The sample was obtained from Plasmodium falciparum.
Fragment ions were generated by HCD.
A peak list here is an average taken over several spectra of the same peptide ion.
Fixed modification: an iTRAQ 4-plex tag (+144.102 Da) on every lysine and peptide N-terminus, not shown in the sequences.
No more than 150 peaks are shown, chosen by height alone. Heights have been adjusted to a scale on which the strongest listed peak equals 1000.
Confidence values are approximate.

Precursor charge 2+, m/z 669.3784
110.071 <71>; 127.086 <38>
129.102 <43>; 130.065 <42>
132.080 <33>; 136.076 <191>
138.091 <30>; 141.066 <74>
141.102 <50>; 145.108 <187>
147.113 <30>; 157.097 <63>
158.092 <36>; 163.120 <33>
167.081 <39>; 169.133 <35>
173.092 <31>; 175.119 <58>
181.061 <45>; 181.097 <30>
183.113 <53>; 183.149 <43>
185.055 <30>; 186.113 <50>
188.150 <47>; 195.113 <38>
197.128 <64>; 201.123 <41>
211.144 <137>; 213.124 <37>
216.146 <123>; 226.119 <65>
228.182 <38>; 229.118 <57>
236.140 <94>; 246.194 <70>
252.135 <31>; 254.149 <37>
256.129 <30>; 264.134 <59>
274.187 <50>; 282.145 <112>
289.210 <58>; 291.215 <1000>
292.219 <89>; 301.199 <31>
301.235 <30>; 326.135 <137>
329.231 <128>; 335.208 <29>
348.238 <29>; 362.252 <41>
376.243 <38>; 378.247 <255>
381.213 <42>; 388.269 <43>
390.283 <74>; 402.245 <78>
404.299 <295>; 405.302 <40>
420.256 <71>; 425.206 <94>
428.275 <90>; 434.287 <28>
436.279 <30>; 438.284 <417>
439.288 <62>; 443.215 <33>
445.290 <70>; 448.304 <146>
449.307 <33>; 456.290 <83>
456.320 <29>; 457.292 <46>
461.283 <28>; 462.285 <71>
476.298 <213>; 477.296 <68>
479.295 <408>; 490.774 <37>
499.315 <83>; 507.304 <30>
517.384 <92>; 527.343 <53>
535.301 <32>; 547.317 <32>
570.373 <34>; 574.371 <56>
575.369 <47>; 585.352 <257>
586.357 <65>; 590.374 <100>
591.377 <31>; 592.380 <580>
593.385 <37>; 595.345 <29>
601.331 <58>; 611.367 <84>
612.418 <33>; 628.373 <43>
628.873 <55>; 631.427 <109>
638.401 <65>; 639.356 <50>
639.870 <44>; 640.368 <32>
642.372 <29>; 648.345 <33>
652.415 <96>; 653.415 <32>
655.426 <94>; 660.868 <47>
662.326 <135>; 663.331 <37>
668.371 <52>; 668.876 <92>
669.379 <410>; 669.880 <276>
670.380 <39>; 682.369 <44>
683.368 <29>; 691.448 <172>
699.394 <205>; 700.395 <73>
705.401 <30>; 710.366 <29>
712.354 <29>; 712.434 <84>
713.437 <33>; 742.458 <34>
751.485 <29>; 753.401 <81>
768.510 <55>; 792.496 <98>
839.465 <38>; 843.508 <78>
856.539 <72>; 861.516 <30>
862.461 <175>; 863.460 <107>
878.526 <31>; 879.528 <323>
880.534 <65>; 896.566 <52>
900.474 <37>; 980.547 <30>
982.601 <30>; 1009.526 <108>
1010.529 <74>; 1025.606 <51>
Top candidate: AIFYNFFK - high, 99%
Modifications: only the fixed ones; Chemical formula: C63[13C]6H96N12[15N]2O13; Monoisotopic mass: 1336.7423 Da; Intensity explained: 39%; Order not shown by the fragments: none
Assigned peaks: 291.22 -> y1 | 438.28 -> y2 | 669.38 -> prec(2+) | 669.88 -> prec(2+) 13C | 585.35 -> y3 | 476.30 -> b3 | 699.39 -> y4 | 136.08 -> imm Y | 145.11 -> cleaved tag | 862.46 -> y5 | 448.30 -> a3 | 329.23 -> b2 | 216.15 -> b1 | 1009.53 -> y6 | 863.46 -> y5 13C | 292.22 -> y1 13C | 611.37 -> a4 | 753.40 -> b5 | 1010.53 -> y6 13C | 700.40 -> y4 13C | 477.30 -> b3 13C | 586.36 -> y3 13C | 439.29 -> y2 13C | 639.36 -> b4 | 274.19 -> y1-17 | 188.15 -> a1 | 660.87 -> prec-17(2+) | 682.37 -> y4-17 | 670.38 -> prec(2+) 13C2 | 900.47 -> b6 | 449.31 -> a3 13C | 640.37 -> b4 13C | 301.24 -> a2 | 683.37 -> y4-17 13C